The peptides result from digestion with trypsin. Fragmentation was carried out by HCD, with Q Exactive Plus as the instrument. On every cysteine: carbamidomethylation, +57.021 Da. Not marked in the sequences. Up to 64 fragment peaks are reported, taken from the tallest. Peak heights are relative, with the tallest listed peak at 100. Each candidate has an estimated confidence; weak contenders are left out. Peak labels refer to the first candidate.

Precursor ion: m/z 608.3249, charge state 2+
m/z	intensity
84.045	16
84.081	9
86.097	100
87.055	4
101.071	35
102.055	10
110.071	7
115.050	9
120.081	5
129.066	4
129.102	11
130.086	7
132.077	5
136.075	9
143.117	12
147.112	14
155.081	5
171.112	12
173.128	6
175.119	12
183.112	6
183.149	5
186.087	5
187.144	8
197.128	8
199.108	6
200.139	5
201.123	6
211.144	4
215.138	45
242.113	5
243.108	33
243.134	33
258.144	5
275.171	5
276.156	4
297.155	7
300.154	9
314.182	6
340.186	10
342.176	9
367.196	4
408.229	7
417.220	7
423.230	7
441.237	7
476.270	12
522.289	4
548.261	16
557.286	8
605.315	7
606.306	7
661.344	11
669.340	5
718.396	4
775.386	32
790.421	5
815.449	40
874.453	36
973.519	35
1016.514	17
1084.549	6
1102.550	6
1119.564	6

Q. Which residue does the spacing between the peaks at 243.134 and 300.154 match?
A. Gap of 57.020 observed, consistent with residue mass 57.021 for glycine (G).

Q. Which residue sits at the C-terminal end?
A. Residue: lysine (K).

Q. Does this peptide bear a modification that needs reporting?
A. Yes. Modification entry: deamidation on Q10.

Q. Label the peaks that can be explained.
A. y1 = 147.112, y2 = 276.156, y4 = 476.270, y5 = 605.315, y6 = 718.396, y7 = 815.449, y7(2+) = 408.229, y9 = 973.519, y10 = 1102.550, b2 = 243.134, b3 = 300.154, y1-H2O = 129.102, y1-NH3 = 130.086, y2-H2O = 258.144, y10-H2O = 1084.549, a2 = 215.138, internal TP-CO = 171.112, internal TV-CO = 173.128, internal TV-H2O = 183.112, internal PL-CO = 183.149, internal TP = 199.108, internal TV = 201.123, internal PL = 211.144, internal PLE = 340.186, internal TPLE = 441.237, internal PLETVQ[Deamidated] = 669.340, E-H2O immonium = 84.045, K-NH3 immonium = 84.081, L/I immonium = 86.097, E immonium = 102.055

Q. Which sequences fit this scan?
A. IEGTPLETVQ[Deamidated]K - 95%

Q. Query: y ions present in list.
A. y1, y2, y4, y5, y6, y7, y9 and y10.

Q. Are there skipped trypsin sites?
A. No site was missed.

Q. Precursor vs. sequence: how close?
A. The theoretical m/z is 608.3270, which gives an error of -3.4 ppm.

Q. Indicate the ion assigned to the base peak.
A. Peak at m/z 86.097, assigned L/I immonium: the immonium ion of leucine or isoleucine.